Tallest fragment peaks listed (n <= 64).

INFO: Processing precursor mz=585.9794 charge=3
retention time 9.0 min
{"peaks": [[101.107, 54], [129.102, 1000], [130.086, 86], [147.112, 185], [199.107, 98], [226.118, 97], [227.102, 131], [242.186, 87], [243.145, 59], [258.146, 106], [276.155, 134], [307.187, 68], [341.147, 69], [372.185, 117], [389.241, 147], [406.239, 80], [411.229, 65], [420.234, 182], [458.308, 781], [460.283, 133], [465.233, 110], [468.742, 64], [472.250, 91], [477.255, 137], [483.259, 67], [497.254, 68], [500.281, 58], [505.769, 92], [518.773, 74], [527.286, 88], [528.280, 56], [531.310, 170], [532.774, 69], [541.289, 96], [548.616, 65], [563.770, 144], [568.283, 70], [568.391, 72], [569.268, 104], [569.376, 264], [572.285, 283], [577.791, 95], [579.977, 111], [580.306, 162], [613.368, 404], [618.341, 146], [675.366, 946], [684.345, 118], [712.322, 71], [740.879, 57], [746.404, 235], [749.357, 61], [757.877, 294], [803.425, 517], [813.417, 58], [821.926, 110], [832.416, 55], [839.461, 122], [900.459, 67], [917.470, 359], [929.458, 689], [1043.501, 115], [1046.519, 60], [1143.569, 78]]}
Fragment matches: 147.11 (y(1)); 276.16 (y(2)); 389.24 (y(3)); 460.28 (y(4)); 531.31 (y(5)); 618.34 (y(6)); 675.37 (y(7)); 746.40 (y(8)); 803.43 (y(9)); 917.47 (y(10)); 1046.52 (y(11)); 1143.57 (y(12)); 572.29 (y(12)^2); 757.88 (y(15)^2); 821.93 (y(16)^2); 242.19 (b(2)); 613.37 (b(5)); 307.19 (b(5)^2); 839.46 (b(7)); 420.23 (b(7)^2); 477.26 (b(8)^2); 505.77 (b(9)^2); 541.29 (b(10)^2); 684.35 (b(14)^2); 740.88 (b(15)^2); 129.10 (y(1)-H2O); 130.09 (y(1)-NH3); 258.15 (y(2)-H2O); 563.77 (y(12)-NH3^2); 749.36 (y(15)-NH3^2); 813.42 (y(16)-NH3^2); 411.23 (b(7)-H2O^2); 468.74 (b(8)-NH3^2); 497.25 (b(9)-NH3^2); 532.77 (b(10)-NH3^2); 579.98 (p-H2O^3); 580.31 (p-NH3^3); 199.11 (int. PE-CO); 227.10 (int. PE); 341.15 (int. QDP); 372.19 (int. KQD); 500.28 (int. KKQD); 101.11 (imm K)
Top candidate: LKKQDPENGAGSAALEK (confidence 99%)
Modified residues: none; Formula: C74H126N22O27; Calculated monoisotopic mass: 1754.9163 Da; Error: +0.1 ppm; Bonds covered: 14 of 16; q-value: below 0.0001; Source protein: Uncharacterized protein (Amuc_1473, B2UL22); Neutral mass: 1754.916 Da

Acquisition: The material is from Akkermansia muciniphila ATCC BAA-835. Recorded for this sample: strain: MucT (ATCC BAA-835); material: cells; medium: basal medium; treatment: vehicle control; time: 21 h. The proteins had been digested by trypsin. Instrument: Orbitrap Exploris 480; fragmentation: HCD.